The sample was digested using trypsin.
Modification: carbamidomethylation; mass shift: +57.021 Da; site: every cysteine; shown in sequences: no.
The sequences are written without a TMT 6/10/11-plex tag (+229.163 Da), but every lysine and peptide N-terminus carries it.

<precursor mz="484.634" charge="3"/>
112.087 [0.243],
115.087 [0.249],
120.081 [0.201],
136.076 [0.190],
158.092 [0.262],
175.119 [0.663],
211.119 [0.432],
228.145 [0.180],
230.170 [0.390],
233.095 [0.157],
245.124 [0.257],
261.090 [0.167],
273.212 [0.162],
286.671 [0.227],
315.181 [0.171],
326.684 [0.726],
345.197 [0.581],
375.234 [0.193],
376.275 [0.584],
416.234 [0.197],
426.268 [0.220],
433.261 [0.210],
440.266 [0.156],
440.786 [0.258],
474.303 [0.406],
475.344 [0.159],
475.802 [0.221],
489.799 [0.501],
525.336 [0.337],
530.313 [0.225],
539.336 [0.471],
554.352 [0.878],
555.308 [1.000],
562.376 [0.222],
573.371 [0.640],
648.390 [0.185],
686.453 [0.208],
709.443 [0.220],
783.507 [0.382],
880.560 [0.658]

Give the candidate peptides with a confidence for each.
DARPPLVVISR, almost certain

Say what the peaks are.
b3-NH3 (555.308), y10++ (554.352), b4-NH3++ (326.684), y1 (175.119), y8 (880.560), y5 (573.371), b1 (345.197), b7++ (489.799), b8++ (539.336), y4 (474.303), cleaved tag (230.170), y7 (783.507), y1-NH3 (158.092), y8++ (440.786), y2-NH3 (245.124), imm R-NH3 (112.087), b3++ (286.671), y6 (686.453), b2 (416.234), y3 (375.234), internal-AR (228.145), b6++ (440.266)

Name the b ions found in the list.
b1, b2, b3, b6, b7 and b8.

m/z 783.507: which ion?
The ion observed at m/z 783.507 is y7. It represents the last 7 residues (PLVVISR), charge 1+.